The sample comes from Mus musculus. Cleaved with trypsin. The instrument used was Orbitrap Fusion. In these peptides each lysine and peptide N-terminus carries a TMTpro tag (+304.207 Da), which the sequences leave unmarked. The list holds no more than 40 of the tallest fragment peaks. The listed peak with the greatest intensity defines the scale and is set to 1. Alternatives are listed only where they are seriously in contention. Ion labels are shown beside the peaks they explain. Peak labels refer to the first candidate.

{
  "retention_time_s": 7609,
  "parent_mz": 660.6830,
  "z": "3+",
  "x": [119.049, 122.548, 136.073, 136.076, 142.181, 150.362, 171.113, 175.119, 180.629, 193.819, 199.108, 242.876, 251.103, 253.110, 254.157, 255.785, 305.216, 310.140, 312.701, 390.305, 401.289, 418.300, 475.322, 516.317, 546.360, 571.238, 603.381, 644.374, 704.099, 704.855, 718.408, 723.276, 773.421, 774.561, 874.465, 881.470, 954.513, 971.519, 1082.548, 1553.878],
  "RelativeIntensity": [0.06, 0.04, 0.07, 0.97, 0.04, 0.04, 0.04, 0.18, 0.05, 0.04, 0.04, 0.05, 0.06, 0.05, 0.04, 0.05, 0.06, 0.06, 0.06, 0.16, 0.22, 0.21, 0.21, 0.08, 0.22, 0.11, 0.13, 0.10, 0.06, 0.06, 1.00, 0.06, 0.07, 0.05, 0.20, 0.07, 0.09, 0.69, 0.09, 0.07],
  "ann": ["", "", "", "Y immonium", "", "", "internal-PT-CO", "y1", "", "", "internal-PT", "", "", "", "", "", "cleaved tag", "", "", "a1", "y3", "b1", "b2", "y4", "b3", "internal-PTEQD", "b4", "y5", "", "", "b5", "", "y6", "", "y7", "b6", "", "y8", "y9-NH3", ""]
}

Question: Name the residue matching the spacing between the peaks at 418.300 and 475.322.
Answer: Difference 57.022, in line with glycine (G) (residue mass 57.021).

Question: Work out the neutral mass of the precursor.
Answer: From (m/z − 1.00728) × 3 we get 1979.027 Da.

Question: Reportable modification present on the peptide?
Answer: No.

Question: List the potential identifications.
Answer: IGAGDYQPTEQDILR (secure)

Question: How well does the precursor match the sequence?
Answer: Referenced to the computed m/z of 660.6834, the error is -0.7 ppm.

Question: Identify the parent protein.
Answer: Guanine nucleotide-binding protein G(o) subunit alpha (Gnao1, P18872), residues 163 to 177.

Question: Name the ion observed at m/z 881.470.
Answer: The peak at m/z 881.470 belongs to b6, i.e. the first 6 residues (IGAGDY), charge 1+.

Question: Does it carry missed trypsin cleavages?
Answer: No site was missed.